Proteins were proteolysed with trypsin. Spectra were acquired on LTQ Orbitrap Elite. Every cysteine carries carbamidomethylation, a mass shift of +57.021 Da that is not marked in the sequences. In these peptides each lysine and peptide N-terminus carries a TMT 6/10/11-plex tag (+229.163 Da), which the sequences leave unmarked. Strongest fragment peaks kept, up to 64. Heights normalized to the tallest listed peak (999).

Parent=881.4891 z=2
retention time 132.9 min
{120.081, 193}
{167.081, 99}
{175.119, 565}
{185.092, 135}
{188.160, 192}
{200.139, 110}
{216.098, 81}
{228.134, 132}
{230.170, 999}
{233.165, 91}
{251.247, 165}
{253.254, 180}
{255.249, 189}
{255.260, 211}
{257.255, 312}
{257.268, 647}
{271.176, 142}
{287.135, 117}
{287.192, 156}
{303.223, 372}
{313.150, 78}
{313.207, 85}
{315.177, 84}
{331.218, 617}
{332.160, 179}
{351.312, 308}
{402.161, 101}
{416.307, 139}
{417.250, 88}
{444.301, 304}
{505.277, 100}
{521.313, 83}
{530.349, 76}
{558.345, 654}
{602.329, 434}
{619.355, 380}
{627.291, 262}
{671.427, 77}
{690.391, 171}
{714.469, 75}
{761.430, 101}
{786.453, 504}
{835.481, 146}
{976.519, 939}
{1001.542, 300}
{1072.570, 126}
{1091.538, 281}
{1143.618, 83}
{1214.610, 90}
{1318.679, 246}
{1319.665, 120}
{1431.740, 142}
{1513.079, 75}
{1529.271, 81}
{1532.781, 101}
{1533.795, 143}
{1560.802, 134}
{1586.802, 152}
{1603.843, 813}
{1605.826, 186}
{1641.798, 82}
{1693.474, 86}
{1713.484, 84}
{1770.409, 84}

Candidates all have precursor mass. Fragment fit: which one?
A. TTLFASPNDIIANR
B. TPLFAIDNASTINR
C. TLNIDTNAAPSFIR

Best fit: C

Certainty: 99%
What each peak is:
120.081: imm. F
167.081: PS-18 internal
175.119: y(1)
185.092: PS internal
200.139: LN-28 internal
216.098: TN internal
228.134: LN internal
230.170: whole tag
271.176: y(2)-17
287.135: TNA internal
303.223: a(1)
331.218: b(1)
332.160: PSF internal
402.161: DTNA internal
416.307: a(2)
444.301: b(2)
505.277: y(4)-17
530.349: a(3)
558.345: b(3)
602.329: y(5)-17
619.355: y(5)
671.427: b(4)
690.391: y(6)
761.430: y(7)
786.453: b(5)
976.519: y(9)
1001.542: b(7)
1072.570: b(8)
1091.538: y(10)
1143.618: b(9)
1318.679: y(12)
1431.740: y(13)